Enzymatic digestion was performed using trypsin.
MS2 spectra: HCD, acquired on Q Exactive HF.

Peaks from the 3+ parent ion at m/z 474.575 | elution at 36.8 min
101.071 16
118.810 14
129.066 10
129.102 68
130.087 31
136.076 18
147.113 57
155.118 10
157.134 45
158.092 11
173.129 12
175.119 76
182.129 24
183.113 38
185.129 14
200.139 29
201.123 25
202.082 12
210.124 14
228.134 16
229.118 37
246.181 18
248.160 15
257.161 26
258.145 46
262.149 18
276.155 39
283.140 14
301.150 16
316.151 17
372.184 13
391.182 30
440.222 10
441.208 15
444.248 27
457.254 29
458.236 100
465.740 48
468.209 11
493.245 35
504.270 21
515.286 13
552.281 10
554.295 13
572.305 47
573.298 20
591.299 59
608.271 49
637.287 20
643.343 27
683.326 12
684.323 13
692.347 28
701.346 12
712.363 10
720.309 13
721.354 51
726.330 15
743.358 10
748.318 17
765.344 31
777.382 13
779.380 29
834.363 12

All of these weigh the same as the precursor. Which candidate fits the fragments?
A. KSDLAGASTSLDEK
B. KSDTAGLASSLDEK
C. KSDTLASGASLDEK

Chosen: A (KSDLAGASTSLDEK). b and y ions with a match: 12 for A, 5 for B and 5 for C.

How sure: firm, 99%
Ion assignments: 147.113 -> y1; 276.155 -> y2; 391.182 -> y3; 504.270 -> y4; 591.299 -> y5; 692.347 -> y6; 779.380 -> y7; 444.248 -> b4; 515.286 -> b5; 258.145 -> b5^2; 572.305 -> b6; 643.343 -> b7; 129.102 -> y1-H2O; 130.087 -> y1-NH3; 554.295 -> b6-H2O; 712.363 -> b8-H2O; 316.151 -> int SDL